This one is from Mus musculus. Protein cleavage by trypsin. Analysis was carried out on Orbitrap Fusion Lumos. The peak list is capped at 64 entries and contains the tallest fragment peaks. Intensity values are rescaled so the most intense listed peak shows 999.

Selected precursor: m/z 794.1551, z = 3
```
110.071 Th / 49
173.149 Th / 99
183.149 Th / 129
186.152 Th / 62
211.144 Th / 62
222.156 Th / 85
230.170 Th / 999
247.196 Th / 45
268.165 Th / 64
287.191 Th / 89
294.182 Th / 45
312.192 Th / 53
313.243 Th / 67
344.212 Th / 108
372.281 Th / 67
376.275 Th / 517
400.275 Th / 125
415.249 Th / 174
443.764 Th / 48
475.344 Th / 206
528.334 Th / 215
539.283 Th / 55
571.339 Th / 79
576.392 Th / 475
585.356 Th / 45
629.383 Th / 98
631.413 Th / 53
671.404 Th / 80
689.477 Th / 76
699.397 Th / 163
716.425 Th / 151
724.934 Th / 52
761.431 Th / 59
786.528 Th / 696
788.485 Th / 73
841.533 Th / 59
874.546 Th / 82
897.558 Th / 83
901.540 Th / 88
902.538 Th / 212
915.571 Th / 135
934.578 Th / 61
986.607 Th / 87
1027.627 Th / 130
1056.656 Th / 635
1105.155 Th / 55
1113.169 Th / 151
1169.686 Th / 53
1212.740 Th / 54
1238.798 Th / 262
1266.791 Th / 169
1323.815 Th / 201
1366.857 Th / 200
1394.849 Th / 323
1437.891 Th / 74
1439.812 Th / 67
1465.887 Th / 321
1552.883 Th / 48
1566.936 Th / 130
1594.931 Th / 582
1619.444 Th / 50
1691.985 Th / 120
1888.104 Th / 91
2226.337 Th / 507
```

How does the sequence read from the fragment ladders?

The uncharged mass of the precursor at m/z 794.1551 (3+) is 2379.443 Da.

From the C-terminus, the y series, with water plus one proton (19.018) as its origin:
y1 376.275: +357.257 = K(+229.16)
y2 475.344: +99.069 = V
y3 576.392: +101.048 = T
y4 689.477: +113.085 = L/I
y5 786.528: +97.051 = P
y6 915.571: +129.043 = E
y7 986.607: +71.036 = A
Subtract the last y ion from the whole peptide (MH+): 1393.84 = residues left unassigned

We read the b series from the N-terminus, starting from a proton (1.007):
b1 287.191: +286.184 = G with the terminal +229.16
b2 400.275: +113.084 = L/I
b4 571.339: +171.064 = a gap that could be G + N
b5 699.397: +128.058 = Q
b6 1056.656: +357.259 = K(+229.16)
b8 1266.791: +210.135 = a gap that could be L/I + P
b9 1323.815: +57.024 = G
b10 1394.849: +71.034 = A
b11 1465.887: +71.038 = A
b12 1594.931: +129.044 = E
b13 1691.985: +97.054 = P

Sequence with mass gaps: [TMT6plex]-GL[gap 171.064]QK[TMT6plex][gap 210.135]GAAEPLTVK[TMT6plex]. L = Leu or Ile.

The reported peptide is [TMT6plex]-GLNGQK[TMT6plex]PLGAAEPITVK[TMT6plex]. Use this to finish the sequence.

Gap 171.064 -> NG (171.064)
Gap 210.135 -> PL (210.137)
Calculated mass 2379.446 Da; observed 2379.443 Da.

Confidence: very high
Assigned peaks: int(PL-CO) = 183.149; int(PL) = 211.144; whole tag = 230.170; int(PLG) = 268.165; b(1)+ = 287.191; int(PIT-H2O) = 294.182; int(PIT) = 312.192; a(2)+ = 372.281; y(1)+ = 376.275; b(2)+ = 400.275; y(2)+ = 475.344; int(PLGAAE) = 539.283; b(4)+ = 571.339; y(3)+ = 576.392; a(5)+ = 671.404; y(4)+ = 689.477; b(5)+ = 699.397; b(11)-NH3++ = 724.934; y(5)+ = 786.528; precursor-NH3+++ = 788.485; y(12)++ = 841.533; y(6)-H2O+ = 897.558; y(6)+ = 915.571; y(7)+ = 986.607; b(6)+ = 1056.656; a(8)+ = 1238.798; b(8)+ = 1266.791; b(9)+ = 1323.815; a(10)+ = 1366.857; b(10)+ = 1394.849; a(11)+ = 1437.891; b(11)+ = 1465.887; a(12)+ = 1566.936; b(12)+ = 1594.931; b(13)+ = 1691.985; b(15)-H2O+ = 1888.104